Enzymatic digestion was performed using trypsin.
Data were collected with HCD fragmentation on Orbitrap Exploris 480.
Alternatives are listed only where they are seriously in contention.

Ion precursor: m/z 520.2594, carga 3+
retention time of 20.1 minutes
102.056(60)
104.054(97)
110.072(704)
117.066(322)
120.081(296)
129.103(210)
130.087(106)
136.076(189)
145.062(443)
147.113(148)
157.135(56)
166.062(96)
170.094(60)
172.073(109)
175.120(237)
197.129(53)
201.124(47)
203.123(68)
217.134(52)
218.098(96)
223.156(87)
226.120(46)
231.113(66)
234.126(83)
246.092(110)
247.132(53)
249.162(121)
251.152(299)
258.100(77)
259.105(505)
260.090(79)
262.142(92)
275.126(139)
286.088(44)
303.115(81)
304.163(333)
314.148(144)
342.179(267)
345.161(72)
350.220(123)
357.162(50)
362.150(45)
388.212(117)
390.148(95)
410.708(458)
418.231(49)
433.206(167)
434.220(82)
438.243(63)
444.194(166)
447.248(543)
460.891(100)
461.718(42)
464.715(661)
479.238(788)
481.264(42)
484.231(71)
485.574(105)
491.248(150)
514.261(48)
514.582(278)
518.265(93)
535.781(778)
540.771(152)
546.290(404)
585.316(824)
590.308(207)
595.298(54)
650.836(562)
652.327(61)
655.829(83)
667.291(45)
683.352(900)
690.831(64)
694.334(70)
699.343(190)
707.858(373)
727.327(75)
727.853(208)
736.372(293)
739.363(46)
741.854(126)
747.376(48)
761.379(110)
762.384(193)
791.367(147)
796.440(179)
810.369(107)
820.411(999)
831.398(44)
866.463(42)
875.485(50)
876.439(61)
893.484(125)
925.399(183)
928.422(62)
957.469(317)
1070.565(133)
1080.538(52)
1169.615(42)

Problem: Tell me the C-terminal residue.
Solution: That is arginine (R).

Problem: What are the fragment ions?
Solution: 175.120 y1; 304.163 y2; 433.206 y3; 546.290 y4; 683.352 y5; 342.179 y5++; 820.411 y6; 410.708 y6++; 957.469 y7; 479.238 y7++; 535.781 y8++; 1169.615 y9; 585.316 y9++; 650.836 y10++; 707.858 y11++; 736.372 y12++; 491.248 y12+++; 145.062 b2; 259.105 b3; 390.148 b4; 739.363 b7; 699.343 y11-NH3++; 727.853 y12-NH3++; 117.066 a2; 231.113 a3; 362.150 a4; 514.261 precursor-H2O+++; 514.582 precursor-NH3+++; 172.073 int GN; 218.098 int NM-CO; 223.156 int LH-CO; 246.092 int NM; 247.132 int HH-CO; 251.152 int LH; 275.126 int HH; 303.115 int GNM; 345.161 int NMV; 350.220 int VLH; 388.212 int LHH; 481.264 int MVLH; 102.056 imm(E); 104.054 imm(M); 110.072 imm(H)

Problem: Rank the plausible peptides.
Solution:
  SGNMVLHHHLEER (0.99)